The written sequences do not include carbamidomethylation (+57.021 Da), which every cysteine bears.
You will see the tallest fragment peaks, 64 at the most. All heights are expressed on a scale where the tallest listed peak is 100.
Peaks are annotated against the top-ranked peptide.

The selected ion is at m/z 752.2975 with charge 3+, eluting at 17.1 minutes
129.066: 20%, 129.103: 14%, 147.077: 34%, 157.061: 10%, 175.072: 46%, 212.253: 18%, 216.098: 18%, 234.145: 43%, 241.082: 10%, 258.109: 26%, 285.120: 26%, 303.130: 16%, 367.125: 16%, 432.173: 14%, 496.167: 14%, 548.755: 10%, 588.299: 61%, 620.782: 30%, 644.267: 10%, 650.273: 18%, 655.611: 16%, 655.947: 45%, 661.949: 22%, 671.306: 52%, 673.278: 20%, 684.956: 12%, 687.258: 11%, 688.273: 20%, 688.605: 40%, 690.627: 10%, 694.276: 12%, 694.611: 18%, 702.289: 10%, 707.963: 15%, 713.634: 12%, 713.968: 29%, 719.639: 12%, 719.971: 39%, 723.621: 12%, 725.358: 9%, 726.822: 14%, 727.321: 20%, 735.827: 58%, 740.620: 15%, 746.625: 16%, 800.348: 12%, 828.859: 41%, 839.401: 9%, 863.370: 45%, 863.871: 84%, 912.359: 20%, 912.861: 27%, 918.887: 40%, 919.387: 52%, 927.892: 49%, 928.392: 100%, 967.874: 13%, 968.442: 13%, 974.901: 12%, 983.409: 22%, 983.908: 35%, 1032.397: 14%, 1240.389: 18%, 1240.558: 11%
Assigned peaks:
129.10 y1-H2O
147.08 a2
157.06 b2-H2O
175.07 b2
216.10 int. SQ
234.15 y2
258.11 int. QE
285.12 b3-H2O
303.13 b3
432.17 b4
548.76 y9(2+)
588.30 y5
620.78 y11(2+)
671.31 y12(2+)
687.26 b7-H3PO4
694.28 y18(3+)
694.61 y18(3+) isotope
719.64 p-H3PO4(3+)
725.36 y6
726.82 y13-H2O(2+)
727.32 y13-H2O(2+) isotope
735.83 y13(2+)
746.63 p-NH3(3+)
800.35 y14(2+)
828.86 y15(2+)
839.40 y7
863.37 y16-H3PO4(2+)
863.87 y16-H3PO4(2+) isotope
912.36 y16(2+)
912.86 y16(2+) isotope
927.89 y17-H3PO4(2+)
928.39 y17-H3PO4(2+) isotope
967.87 y17-H2O(2+)
968.44 y8
1032.40 y18-NH3(2+)
1240.56 y11
Assignment: SSQES[Phospho]GEETGSQENHPQESK (99%)
Formula: C84H132N27O44P
Error: +2.1 ppm
Precursor neutral mass: 2253.871 Da
Order not shown by the fragments: G10-S11, P16-E18, S19-K20

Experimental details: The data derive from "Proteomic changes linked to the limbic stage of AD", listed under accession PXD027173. Species of origin: Homo sapiens. Conditions of this sample: material: brain tissue, entorhinal cortex; clinical group: Alzheimer's disease (Braak stage III-IV); extract: Fe(III)-IMAC phosphopeptide enrichment. The proteins underwent trypsin digestion. The mass spectrometer used was Q Exactive HF, with HCD as the fragmentation method.